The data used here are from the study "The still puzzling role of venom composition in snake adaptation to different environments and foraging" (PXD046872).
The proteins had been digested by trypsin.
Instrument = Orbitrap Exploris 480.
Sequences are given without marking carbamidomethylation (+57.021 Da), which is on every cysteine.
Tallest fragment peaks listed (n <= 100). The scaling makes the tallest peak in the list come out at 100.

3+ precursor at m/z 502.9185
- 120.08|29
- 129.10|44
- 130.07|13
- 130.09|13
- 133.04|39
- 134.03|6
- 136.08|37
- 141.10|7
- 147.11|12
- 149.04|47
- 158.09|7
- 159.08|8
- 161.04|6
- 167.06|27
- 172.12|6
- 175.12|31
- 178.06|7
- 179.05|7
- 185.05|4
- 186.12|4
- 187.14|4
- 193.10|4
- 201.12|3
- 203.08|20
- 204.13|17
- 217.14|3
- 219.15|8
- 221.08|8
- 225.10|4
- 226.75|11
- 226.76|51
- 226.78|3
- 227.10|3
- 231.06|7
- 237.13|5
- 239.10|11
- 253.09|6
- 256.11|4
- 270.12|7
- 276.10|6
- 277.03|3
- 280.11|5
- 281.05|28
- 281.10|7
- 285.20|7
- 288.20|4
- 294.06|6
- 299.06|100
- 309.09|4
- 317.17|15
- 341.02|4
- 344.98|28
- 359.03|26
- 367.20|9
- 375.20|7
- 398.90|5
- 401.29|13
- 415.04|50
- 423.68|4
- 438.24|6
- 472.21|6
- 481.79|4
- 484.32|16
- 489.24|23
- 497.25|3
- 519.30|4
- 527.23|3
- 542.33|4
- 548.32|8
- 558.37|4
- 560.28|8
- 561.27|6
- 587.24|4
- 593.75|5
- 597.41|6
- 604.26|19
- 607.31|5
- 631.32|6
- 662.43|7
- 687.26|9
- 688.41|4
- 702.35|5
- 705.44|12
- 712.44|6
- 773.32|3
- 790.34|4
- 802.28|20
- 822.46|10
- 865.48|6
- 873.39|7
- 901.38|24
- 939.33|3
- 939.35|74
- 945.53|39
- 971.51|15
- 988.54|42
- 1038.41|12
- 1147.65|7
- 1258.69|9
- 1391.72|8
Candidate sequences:
* N(deam)DEKDKDIM(ox)LIR - leaning
Fragment ions: y1 at 175.12, y4-64 at 484.32, y3 at 401.29, y10-18 at 1258.69, y11 at 1391.72, y4 at 548.32, b2 at 231.06, y9 at 1147.65, y1-17 at 158.09, y5-64 at 597.41, y2 at 288.20, b7^2+ at 423.68, prec-17^3+ at 497.25